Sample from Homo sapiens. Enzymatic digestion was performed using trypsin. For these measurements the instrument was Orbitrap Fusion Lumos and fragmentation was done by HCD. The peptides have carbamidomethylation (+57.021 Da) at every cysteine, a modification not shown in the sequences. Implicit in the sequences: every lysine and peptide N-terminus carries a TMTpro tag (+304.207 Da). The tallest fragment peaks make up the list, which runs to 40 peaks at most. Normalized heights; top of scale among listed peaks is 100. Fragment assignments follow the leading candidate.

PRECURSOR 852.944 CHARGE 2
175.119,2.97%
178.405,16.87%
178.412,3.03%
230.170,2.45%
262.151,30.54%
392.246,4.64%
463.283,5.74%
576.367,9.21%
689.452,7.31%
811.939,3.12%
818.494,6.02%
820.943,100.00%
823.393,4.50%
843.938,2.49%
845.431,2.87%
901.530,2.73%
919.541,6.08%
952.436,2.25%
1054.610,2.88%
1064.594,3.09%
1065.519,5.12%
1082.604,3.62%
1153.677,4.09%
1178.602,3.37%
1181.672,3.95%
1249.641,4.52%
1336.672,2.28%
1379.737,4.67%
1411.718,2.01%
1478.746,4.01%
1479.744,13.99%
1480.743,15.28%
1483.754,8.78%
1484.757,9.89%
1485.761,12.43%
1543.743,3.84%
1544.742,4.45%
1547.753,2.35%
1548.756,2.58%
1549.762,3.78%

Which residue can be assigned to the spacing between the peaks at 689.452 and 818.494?
Between the peaks lies a gap of 129.042, matching glutamate (E), for which the residue mass is 129.043.

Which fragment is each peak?
175.119 -> y1, 262.151 -> y2, 392.246 -> b1, 463.283 -> b2, 576.367 -> b3, 689.452 -> b4, 818.494 -> b5, 919.541 -> b6, 1082.604 -> b7, 1181.672 -> b8, 823.393 -> y7-CH4SO, 952.436 -> y8-CH4SO, 1065.519 -> y9-CH4SO, 1178.602 -> y10-CH4SO, 1249.641 -> y11-CH4SO, 901.530 -> b6-H2O, 1064.594 -> b7-H2O, 1379.737 -> b10-CH4SO, 1054.610 -> a7, 1153.677 -> a8, 820.943 -> prec-CH4SO++, 843.938 -> prec-H2O++

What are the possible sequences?
SAIIETYVM[Oxidation]DSR, 99%